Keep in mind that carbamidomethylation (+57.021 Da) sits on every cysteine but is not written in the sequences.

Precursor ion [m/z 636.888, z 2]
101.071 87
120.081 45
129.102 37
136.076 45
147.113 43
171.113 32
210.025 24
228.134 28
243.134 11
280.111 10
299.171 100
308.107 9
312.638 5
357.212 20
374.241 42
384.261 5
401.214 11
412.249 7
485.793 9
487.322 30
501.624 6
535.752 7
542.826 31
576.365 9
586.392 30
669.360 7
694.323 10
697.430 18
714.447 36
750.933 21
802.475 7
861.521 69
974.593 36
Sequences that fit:
#1 LGQLFQVLNIK: firm
Elemental formula: C60H101N15O15
Backbone bonds with an ion: 8 of 10
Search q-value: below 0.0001
From protein: Proline dehydrogenase 1, mitochondrial (prdh-1, O45228)
Annotated peaks: b3 at 299.171; immonium Q at 101.071; y7 at 861.521; immonium F at 120.081; y1 at 147.113; y3 at 374.241; y1-H2O at 129.102; y8 at 974.593; y6 at 714.447; b2 at 171.113; y4 at 487.322; y5 at 586.392; internal QV at 228.134; y3-NH3 at 357.212; y6-NH3 at 697.430; b4 at 412.249; b6-H2O at 669.360; a4 at 384.261

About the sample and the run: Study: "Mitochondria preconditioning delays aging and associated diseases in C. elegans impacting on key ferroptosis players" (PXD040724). The biological material was derived from Caenorhabditis elegans. Recorded for this sample: material: whole worms; extract: tryptic digest of worm lysate. The sample was digested using trypsin. Recorded on Q Exactive.